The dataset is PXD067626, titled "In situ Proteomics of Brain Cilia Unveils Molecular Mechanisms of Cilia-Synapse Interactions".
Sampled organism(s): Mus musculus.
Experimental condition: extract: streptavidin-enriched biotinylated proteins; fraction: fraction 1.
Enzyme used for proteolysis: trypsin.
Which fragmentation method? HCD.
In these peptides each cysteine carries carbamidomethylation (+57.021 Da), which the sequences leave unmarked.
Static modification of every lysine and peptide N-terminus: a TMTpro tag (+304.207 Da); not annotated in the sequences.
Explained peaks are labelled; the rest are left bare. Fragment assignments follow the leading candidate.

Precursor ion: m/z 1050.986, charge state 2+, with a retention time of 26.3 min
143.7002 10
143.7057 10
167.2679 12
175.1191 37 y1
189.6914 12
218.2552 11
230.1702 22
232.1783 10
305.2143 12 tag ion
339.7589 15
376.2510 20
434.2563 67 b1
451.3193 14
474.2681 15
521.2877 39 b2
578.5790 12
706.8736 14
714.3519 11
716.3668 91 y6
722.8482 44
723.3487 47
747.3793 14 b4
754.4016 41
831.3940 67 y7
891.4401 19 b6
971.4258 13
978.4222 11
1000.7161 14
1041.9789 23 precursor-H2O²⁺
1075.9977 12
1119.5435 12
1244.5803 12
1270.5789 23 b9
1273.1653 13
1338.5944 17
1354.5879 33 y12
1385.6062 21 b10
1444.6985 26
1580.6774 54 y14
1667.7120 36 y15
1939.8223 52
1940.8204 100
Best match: ESPEGSYTDDANQEVR
Est. probability: 90%
Chemical formula: C80[13C]7H134N22[15N]2O36
Explained intensity: 47%
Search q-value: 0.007
From protein: Formin-binding protein 1-like (Fnbp1l, Q8K012)
Location: 500-515
Organism: Mus musculus
Measured neutral mass: 2099.957 Da
Stretches of unproven order: P3-E4, G5-S6, Y7-D9, A11-V15